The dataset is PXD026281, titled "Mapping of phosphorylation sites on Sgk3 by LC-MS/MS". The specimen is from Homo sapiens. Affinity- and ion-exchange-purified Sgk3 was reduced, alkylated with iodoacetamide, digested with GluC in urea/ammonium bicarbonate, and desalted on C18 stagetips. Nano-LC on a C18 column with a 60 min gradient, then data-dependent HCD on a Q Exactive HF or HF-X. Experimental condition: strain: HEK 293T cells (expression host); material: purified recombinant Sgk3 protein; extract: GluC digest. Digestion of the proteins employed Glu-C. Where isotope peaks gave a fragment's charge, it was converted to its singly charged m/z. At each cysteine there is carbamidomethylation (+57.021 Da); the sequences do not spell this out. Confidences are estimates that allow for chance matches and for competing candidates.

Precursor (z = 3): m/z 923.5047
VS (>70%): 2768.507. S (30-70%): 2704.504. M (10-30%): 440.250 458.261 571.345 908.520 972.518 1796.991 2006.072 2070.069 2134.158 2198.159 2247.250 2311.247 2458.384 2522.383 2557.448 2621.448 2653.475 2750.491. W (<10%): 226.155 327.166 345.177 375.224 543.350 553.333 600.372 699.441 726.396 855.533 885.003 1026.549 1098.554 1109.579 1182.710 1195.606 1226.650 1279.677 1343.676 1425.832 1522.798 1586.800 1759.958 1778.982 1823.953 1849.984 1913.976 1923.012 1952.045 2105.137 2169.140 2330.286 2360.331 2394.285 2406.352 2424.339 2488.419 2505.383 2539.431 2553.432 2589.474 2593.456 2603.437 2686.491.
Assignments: 375.224 is y3, 600.372 is y5, 972.518 is y8, 1109.579 is y9, 1343.676 is y11, 1586.800 is y13, 1913.976 is y16, 2070.069 is y18, 2198.159 is y19, 2311.247 is y20, 2424.339 is y21, 2653.475 is y23, 345.177 is b3, 458.261 is b4, 571.345 is b5, 699.441 is b6, 855.533 is b8, 1182.710 is b11, 1425.832 is b13, 1796.991 is b16, 2169.140 is b19, 2394.285 is b21, 2522.383 is b22, 2621.448 is b23, 908.520 is y8-CH4SO, 1279.677 is y11-CH4SO, 1522.798 is y13-CH4SO, 1849.984 is y16-CH4SO, 2006.072 is y18-CH4SO, 2134.158 is y19-CH4SO, 2247.250 is y20-CH4SO, 2360.331 is y21-CH4SO, 2488.419 is y22-CH4SO, 2589.474 is y23-CH4SO, 327.166 is b3-H2O, 440.250 is b4-H2O, 553.333 is b5-H2O, 1778.982 is b16-H2O, 2105.137 is b19-CH4SO, 2330.286 is b21-CH4SO, 2458.384 is b22-CH4SO, 2557.448 is b23-CH4SO, 2603.437 is b23-H2O, 543.350 is a5, 2593.456 is a23, 2768.507 is prec, 226.155 is int. PK, 726.396 is int. PQM(ox)PKK
ID: DTKLIKGVIVDKDFSHPQM(ox)PKKVE, probability 0.99
Molecular formula: C124H206N32O37S
Explained intensity: 82%
Backbone bonds with an ion: 14 of 23
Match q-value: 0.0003
Organism: Homo sapiens
Residues whose order the peaks leave open: T2-K3, G7-V8, I9-D11, K12-D13, F14-S15, P17-M19, P20-K21